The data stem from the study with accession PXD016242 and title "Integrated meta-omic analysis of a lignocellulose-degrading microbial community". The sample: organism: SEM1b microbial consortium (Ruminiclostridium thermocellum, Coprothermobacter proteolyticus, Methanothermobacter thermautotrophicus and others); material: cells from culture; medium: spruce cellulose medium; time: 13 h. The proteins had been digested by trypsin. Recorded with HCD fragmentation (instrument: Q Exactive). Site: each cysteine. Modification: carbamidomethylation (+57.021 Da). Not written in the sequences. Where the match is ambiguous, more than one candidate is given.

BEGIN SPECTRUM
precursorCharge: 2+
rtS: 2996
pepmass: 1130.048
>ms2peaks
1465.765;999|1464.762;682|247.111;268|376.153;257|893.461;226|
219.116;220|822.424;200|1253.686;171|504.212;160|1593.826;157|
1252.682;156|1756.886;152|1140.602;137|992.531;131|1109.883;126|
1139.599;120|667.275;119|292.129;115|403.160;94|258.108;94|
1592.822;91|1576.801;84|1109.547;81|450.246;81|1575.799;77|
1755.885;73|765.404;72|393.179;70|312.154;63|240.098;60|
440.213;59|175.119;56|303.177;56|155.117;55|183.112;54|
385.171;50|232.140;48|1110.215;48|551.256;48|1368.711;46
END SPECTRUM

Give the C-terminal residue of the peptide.
Arginine [R].

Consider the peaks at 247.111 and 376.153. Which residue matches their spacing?
Peak-to-peak difference 129.042; matches glutamate (E), residue mass 129.043.

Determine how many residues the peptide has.
Its length is 20 residues.

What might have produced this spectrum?
M[Oxidation]VEQYQPDLFVAGPAFFAGR
Match confidence: 99%
Other contenders: none in contention

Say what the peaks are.
y1+ at 175.119; b2-CH4SO+ at 183.112; a2+ at 219.116; y2+ at 232.140; int(EQ-H2O) at 240.098; b2+ at 247.111; int(EQ) at 258.108; int(QY) at 292.129; y3+ at 303.177; b3-CH4SO+ at 312.154; b3+ at 376.153; b4-CH4SO+ at 440.213; y4+ at 450.246; b4+ at 504.212; b5+ at 667.275; y7+ at 765.404; y8+ at 822.424; y9+ at 893.461; y10+ at 992.531; y11+ at 1139.599; y11+ isotope at 1140.602; y12+ at 1252.682; y12+ isotope at 1253.686; y14+ at 1464.762; y14+ isotope at 1465.765; y15-NH3+ at 1575.799; y15-NH3+ isotope at 1576.801; y15+ at 1592.822; y15+ isotope at 1593.826; y16+ at 1755.885; y16+ isotope at 1756.886

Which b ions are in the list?
b2, b3, b4 and b5.

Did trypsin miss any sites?
No.

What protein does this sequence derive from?
Glycine reductase complex component B subunit gamma (Selenoprotein PB gamma) (COPRO5265_0224, B5Y746, Coprothermobacter proteolyticus), residues 73 to 92.

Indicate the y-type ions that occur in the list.
y1, y2, y3, y4, y7, y8, y9, y10, y11, y12, y14, y15 and y16.